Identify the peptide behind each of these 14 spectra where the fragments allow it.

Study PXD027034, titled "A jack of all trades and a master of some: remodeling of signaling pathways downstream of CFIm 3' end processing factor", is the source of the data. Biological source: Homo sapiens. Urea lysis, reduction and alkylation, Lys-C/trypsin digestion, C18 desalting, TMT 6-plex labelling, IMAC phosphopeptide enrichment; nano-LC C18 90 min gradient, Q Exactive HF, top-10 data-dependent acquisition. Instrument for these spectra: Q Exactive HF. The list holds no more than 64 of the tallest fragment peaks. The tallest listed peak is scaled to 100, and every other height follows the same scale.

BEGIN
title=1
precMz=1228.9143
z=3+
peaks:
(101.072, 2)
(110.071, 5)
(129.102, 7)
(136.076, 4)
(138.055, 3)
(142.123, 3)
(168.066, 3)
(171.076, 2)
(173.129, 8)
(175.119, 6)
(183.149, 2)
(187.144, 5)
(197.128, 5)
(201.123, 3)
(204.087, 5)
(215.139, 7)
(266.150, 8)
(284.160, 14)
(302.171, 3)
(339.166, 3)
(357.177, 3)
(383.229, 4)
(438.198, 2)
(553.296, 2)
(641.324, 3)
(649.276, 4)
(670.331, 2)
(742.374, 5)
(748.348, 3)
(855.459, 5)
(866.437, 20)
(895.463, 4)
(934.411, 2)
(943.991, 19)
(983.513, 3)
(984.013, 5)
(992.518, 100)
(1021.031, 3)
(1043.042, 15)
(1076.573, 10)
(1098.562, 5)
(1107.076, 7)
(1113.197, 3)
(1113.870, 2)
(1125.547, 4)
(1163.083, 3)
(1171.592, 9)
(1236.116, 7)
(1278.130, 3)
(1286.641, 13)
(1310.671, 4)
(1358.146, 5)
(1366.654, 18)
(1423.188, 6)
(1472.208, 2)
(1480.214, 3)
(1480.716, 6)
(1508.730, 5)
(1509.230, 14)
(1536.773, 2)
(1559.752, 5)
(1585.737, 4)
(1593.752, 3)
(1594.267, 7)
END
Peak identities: 175.119 y1 +R, 866.437 y7, 1076.573 y9 +PI, 1310.671 y11 +AY, 1536.773 y13 +PE, 895.463 y15++ +PR, 943.991 y16++ +P, 992.518 y17++ +P, 1043.042 y18++ +T, 1107.076 y19++ +Q, 1171.592 y20++ +E, 1236.116 y21++ +E, 1286.641 y22++ +T, 1366.654 y23++ +C[+57.0215], 1423.188 y24++ +L, 1480.214 y25++ +N, 1508.730 y26++ +G, 215.139 b2 +IT, 302.171 b3 +S, 983.513 y17-H2O++, 984.013 y17-NH3++, 1098.562 y19-NH3++, 1163.083 y20-NH3++, 1278.130 y22-NH3++, 1358.146 y23-NH3++, 1593.752 y28-H3PO4++, 197.128 b2-H2O, 284.160 b3-H2O, 383.229 b4-H2O, 742.374 b8-H3PO4, 855.459 b9-H3PO4, 187.144 a2, 101.072 imm Q, 136.076 imm Y, 1480.716 y25++ 13C, 1509.230 y26++ 13C, 1594.267 y28-H3PO4++ 13C
ID: ITSVS[+79.9663]TGNLC[+57.0215]TEEQTPPPRPEAYPIPTQTYTR (low, 50%) / ITSVST[+79.9663]GNLC[+57.0215]TEEQTPPPRPEAYPIPTQTYTR (low, 40%)
Source protein: Afadin (AFDN, P55196)

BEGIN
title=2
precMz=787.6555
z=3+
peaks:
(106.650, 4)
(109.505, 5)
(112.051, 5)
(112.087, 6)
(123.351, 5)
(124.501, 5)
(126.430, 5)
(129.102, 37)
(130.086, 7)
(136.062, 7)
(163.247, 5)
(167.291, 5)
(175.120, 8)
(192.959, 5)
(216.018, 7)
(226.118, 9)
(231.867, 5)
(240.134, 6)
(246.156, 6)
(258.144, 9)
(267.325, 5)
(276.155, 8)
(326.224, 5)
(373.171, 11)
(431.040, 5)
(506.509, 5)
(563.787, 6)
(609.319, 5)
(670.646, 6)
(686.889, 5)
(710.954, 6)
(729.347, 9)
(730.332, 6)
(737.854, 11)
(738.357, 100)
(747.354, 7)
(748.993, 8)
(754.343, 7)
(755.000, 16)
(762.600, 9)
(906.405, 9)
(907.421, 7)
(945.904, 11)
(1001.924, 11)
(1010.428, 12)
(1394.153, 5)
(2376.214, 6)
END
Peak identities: no assignments
ID: none found

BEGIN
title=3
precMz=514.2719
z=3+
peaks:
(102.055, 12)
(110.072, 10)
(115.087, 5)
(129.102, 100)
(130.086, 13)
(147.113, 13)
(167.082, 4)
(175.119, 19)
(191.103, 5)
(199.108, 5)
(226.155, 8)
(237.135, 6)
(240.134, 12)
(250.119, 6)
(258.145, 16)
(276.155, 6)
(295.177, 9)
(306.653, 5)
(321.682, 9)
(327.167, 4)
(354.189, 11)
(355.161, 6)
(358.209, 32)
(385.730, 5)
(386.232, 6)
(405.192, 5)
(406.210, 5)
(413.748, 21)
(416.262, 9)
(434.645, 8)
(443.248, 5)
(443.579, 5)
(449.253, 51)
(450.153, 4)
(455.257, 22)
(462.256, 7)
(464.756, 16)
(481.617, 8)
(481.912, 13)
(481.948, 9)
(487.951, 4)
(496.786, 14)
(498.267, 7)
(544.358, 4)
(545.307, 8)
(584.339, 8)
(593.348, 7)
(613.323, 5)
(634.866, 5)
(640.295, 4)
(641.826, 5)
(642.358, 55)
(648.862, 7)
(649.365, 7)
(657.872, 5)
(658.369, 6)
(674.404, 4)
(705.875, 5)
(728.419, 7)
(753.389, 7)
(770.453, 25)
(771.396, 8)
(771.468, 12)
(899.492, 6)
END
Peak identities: no assignments
ID: no peptide assigned

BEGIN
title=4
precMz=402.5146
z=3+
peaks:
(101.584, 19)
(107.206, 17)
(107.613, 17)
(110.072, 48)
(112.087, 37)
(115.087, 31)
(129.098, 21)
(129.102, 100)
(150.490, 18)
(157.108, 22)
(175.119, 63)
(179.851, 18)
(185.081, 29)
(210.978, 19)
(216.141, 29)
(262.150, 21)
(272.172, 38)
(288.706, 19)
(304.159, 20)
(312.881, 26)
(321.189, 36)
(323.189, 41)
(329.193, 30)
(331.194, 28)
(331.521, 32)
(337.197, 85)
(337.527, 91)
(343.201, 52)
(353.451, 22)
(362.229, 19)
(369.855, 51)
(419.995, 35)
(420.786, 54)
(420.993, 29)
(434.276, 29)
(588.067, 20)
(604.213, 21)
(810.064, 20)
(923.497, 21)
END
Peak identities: no assignments
ID: unassigned

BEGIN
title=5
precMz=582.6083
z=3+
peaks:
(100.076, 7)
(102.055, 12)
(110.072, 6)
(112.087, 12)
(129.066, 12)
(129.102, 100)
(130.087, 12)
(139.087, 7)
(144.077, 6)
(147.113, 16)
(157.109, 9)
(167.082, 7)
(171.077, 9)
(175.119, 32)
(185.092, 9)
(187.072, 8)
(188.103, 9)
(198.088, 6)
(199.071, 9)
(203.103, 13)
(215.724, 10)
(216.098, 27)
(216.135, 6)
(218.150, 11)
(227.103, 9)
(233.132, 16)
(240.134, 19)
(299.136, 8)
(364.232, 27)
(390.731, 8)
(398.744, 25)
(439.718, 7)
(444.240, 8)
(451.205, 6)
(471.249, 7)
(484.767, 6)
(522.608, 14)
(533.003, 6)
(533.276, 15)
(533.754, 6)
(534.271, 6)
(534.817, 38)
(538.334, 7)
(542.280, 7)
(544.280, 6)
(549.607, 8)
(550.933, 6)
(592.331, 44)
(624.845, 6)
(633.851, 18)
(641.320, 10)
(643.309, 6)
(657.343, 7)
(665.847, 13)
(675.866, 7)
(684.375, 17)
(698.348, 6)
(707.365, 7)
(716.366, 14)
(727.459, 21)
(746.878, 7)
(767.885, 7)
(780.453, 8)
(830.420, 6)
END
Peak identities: no assignments
ID: not identified

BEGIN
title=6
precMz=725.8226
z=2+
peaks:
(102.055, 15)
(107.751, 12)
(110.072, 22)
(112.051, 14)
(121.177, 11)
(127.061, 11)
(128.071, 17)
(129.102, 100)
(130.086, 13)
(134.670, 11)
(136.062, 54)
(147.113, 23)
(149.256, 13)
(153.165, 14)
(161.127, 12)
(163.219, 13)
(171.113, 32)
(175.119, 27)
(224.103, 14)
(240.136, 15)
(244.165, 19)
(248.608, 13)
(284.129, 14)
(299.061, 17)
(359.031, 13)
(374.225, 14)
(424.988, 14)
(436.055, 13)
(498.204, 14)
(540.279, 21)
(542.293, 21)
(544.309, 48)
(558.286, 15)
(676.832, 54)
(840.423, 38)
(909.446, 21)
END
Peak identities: no assignments
ID: unknown

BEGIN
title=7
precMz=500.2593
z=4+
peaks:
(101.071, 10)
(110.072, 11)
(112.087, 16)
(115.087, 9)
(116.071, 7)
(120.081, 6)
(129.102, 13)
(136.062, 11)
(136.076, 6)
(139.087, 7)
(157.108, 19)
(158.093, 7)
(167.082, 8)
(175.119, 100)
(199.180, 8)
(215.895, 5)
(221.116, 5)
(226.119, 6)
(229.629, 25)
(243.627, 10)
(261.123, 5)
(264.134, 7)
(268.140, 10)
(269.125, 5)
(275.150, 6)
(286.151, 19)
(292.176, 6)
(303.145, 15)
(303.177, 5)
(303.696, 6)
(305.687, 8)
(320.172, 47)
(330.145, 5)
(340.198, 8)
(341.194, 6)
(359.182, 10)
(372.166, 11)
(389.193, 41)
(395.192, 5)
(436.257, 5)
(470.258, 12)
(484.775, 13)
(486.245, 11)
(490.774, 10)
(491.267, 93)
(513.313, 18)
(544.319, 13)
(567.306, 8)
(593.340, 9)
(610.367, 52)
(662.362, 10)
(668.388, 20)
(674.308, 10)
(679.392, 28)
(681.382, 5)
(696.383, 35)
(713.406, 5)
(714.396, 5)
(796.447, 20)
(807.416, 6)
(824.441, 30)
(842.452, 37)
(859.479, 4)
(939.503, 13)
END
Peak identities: no assignments
ID: unidentified

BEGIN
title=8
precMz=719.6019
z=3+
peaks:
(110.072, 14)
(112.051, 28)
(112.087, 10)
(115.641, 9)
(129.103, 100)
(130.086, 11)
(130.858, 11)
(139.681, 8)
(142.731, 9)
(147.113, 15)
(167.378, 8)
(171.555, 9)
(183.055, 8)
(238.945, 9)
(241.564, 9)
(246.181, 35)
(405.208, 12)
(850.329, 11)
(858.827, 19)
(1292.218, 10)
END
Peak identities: no assignments
ID: not identified

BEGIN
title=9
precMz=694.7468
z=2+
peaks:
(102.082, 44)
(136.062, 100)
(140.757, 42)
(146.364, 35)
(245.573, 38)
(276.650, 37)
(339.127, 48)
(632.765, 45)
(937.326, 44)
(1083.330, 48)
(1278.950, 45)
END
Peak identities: no assignments
ID: unassigned

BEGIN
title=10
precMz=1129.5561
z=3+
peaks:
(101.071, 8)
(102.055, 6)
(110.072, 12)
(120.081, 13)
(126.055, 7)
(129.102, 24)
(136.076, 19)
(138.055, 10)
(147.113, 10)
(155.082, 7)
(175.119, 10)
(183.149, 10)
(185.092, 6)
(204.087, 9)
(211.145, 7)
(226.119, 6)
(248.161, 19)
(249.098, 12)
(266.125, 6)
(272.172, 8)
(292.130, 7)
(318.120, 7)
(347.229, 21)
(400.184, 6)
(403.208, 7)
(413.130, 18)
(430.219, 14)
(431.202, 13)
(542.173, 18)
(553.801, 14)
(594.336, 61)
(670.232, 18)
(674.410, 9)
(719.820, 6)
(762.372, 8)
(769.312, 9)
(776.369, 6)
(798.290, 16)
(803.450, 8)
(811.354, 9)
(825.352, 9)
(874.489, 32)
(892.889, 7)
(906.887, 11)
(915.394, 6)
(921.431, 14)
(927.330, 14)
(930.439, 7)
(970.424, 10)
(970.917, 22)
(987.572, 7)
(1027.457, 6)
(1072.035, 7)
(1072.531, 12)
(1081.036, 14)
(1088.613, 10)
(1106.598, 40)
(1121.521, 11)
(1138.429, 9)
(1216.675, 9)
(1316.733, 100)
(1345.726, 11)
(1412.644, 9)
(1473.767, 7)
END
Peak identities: no assignments
ID: no reliable match

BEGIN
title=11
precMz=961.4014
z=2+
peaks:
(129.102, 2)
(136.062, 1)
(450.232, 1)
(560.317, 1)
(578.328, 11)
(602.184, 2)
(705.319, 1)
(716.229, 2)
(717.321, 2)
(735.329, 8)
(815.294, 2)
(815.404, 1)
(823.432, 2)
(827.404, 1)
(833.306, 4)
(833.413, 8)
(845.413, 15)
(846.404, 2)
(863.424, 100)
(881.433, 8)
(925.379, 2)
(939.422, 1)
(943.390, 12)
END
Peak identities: no assignments
ID: unidentified

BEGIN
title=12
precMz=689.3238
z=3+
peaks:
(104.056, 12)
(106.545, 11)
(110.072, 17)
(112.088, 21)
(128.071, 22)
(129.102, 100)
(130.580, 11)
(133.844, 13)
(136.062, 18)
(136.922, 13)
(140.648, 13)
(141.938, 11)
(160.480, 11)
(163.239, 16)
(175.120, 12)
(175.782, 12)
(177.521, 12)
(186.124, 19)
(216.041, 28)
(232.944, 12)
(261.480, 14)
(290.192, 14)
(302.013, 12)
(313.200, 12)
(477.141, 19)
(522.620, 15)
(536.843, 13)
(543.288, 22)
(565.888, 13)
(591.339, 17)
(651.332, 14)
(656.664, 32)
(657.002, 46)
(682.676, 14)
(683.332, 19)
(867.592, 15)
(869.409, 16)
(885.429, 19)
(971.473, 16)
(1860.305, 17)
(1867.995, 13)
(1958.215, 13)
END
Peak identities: no assignments
ID: no confident match

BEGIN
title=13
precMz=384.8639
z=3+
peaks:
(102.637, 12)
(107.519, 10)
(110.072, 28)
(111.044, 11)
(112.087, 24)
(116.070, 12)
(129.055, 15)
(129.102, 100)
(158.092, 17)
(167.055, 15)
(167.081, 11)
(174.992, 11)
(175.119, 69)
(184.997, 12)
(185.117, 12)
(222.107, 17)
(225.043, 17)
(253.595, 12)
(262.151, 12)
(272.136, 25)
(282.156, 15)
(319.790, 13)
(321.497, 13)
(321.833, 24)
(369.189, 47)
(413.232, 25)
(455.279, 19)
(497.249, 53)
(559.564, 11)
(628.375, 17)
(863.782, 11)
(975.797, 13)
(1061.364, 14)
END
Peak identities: no assignments
ID: no peptide assigned

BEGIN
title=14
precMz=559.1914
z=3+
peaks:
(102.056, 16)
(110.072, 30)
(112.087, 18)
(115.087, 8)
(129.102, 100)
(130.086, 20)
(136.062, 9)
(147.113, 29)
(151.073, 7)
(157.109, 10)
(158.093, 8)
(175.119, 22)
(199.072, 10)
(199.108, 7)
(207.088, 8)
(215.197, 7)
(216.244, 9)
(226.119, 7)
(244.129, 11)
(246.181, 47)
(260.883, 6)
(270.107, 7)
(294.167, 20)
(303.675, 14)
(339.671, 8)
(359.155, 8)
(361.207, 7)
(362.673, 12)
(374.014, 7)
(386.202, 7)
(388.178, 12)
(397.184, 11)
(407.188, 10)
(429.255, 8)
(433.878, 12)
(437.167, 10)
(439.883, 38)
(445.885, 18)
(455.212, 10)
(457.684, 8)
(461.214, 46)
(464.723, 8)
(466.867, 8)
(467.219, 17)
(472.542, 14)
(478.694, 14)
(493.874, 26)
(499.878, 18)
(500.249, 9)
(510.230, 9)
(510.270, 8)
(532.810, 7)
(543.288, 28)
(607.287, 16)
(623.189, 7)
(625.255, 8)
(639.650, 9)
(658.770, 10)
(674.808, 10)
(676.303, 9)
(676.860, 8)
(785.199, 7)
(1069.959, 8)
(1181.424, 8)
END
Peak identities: no assignments
ID: no reliable match